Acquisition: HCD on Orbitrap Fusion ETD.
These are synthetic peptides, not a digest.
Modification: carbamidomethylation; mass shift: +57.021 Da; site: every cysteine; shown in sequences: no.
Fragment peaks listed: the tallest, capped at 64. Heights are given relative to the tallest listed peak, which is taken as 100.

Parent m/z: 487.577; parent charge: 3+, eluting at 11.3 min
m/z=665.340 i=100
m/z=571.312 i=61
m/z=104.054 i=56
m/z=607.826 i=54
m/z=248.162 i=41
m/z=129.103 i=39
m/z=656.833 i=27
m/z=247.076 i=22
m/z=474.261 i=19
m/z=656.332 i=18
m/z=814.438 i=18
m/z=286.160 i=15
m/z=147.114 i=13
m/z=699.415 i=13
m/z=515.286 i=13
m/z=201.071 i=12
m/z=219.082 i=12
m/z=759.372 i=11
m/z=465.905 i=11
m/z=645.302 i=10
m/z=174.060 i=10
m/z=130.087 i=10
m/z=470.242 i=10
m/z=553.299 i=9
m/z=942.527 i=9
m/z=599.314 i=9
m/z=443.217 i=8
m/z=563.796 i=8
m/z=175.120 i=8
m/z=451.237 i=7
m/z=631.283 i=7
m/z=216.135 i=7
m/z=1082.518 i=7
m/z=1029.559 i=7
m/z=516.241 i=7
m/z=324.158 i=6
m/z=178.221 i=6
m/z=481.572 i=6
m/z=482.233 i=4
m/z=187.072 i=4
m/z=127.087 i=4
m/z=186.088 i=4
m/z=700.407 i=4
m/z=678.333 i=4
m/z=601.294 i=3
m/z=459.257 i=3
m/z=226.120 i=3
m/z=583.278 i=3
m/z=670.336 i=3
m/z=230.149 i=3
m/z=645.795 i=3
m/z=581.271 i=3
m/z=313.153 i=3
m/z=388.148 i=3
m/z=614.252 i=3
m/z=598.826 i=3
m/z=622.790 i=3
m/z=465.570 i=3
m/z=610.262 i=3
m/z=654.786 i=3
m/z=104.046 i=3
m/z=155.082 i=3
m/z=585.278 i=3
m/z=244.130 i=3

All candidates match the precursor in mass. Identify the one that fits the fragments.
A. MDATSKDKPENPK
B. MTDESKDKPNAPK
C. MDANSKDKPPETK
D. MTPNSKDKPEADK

C, i.e. MDANSKDKPPETK. A count of matched b and y ions gives 5 for A, 2 for B, 13 for C and 2 for D.

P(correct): 0.99
Peaks accounted for:
147.114,y1
248.162,y2
474.261,y4
571.312,y5
286.160,y5++
699.415,y6
814.438,y7
942.527,y8
1029.559,y9
515.286,y9++
607.826,y11++
665.340,y12++
247.076,b2
129.103,y1-H2O
130.087,y1-NH3
230.149,y2-H2O
553.299,y5-H2O
563.796,y10-NH3++
598.826,y11-H2O++
599.314,y11-NH3++
656.332,y12-H2O++
656.833,y12-NH3++
219.082,a2
481.572,prec-H2O+++
186.088,internal AN
187.072,internal DA
216.135,internal SK
244.130,internal KD
324.158,internal PPE
388.148,internal DANS
459.257,internal SKDK
104.054,immonium M
700.407,y6 13C